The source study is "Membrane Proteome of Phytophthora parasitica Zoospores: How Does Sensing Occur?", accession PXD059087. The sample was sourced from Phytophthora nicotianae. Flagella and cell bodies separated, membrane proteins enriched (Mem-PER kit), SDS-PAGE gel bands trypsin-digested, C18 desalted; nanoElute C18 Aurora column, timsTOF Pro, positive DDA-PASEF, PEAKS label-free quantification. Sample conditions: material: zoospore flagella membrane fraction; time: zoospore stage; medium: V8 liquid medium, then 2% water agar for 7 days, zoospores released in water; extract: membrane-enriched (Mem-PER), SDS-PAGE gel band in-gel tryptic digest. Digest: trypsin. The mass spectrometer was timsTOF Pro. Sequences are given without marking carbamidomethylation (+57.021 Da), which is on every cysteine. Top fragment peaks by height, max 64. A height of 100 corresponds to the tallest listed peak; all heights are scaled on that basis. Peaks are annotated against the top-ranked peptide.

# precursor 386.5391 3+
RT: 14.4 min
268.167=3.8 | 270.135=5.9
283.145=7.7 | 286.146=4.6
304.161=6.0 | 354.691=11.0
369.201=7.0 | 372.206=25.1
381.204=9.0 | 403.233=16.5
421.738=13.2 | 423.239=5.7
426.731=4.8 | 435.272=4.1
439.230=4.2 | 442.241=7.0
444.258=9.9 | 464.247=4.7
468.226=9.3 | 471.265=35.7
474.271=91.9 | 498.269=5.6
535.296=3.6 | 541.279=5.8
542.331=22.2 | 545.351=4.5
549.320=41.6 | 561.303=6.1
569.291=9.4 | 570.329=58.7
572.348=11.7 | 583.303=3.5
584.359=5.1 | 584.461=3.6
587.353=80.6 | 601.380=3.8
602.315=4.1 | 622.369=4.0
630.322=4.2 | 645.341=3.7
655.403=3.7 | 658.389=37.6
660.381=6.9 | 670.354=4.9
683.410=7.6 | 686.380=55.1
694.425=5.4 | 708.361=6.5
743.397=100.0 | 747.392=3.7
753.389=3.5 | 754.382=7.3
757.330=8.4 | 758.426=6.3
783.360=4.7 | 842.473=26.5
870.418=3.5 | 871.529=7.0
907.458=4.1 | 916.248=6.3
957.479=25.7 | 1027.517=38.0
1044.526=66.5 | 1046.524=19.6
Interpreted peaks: y3 at 435.272, y4 at 549.320, y5 at 686.380, y6 at 743.397, y6(2+) at 372.206, y7 at 842.473, y7(2+) at 421.738, y8 at 957.479, y9 at 1044.526, b8 at 870.418, y9-NH3 at 1027.517
Leading candidate: ISDVGHNFIR
Confidence: near certain
Formula: C51H80N16O15
Calculated mass: 1156.5989 Da
Mass error: -3.0 ppm
Matched intensity: 39%
Cleavages seen: 8 of 9
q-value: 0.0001
Observed mass: 1156.595 Da
Stretches of unproven order: I9-R10